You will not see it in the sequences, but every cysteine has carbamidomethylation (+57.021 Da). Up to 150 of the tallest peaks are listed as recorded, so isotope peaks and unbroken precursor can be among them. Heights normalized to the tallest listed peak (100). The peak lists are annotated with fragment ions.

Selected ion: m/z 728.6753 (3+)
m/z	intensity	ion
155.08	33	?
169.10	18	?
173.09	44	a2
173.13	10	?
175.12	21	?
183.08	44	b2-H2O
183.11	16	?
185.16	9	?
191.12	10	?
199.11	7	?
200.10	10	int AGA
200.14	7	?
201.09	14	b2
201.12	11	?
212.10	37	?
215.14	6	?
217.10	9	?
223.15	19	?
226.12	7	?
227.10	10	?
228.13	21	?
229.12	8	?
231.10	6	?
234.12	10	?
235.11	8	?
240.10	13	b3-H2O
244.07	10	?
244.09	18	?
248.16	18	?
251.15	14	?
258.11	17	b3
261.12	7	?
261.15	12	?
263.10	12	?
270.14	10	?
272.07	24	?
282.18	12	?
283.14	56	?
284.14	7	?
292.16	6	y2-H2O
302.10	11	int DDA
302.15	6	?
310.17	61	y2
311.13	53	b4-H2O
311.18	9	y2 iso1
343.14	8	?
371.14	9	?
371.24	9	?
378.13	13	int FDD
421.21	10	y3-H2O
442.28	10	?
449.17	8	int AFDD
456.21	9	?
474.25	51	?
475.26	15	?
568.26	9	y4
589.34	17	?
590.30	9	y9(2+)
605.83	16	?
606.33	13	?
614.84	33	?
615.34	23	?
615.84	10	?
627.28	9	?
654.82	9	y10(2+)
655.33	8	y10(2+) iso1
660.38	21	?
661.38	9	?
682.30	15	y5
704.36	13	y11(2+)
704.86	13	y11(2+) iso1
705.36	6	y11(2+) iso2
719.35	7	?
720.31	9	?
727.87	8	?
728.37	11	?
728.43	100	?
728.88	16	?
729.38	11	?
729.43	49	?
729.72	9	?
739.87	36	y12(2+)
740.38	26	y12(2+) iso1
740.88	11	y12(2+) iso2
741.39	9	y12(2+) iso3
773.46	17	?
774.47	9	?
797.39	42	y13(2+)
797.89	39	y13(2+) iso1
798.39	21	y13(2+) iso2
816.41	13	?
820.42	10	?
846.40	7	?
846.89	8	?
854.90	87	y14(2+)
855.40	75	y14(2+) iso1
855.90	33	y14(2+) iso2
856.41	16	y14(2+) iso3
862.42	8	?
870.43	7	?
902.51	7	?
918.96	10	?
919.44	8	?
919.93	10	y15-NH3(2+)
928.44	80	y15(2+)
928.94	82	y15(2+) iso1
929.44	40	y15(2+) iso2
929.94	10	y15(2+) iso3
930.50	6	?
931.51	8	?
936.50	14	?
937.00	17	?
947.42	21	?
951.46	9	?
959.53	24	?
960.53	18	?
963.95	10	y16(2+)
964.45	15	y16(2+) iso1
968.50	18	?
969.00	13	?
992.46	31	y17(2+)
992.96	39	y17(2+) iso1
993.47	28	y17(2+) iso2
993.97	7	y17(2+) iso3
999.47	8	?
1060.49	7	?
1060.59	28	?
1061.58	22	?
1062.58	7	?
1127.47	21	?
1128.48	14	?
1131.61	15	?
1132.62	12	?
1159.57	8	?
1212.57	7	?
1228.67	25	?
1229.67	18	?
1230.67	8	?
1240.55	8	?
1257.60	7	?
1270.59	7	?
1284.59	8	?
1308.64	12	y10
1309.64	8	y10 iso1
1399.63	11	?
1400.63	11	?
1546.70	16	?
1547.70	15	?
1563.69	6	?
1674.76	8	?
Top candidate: EAGAFDDAVEERVINEEYK (near certain)
Formula: C94H142N24O36
Precursor error: +1.0 ppm
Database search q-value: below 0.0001
Protein: RB binding protein 7, chromatin remodeling factor (RBBP7, A0A671U9S8)
Observed mass: 2183.004 Da
Probable co-eluting peptide: LNPATGELAFAPVR/2 at m/z 728.40, with y1 175.12, b2 228.13, y3 371.24, y4 442.28, y5 589.34, y6 660.38, y7 773.46, y8 902.51, y9 959.53, y11 1131.61, y12 1228.67

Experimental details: Species: Sparus aurata. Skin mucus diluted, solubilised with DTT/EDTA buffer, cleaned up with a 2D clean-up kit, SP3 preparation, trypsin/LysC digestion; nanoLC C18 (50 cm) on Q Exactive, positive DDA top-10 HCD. Experimental condition: material: skin mucus; treatment: hypoxia. The sample was digested using trypsin. Data acquired on Q Exactive.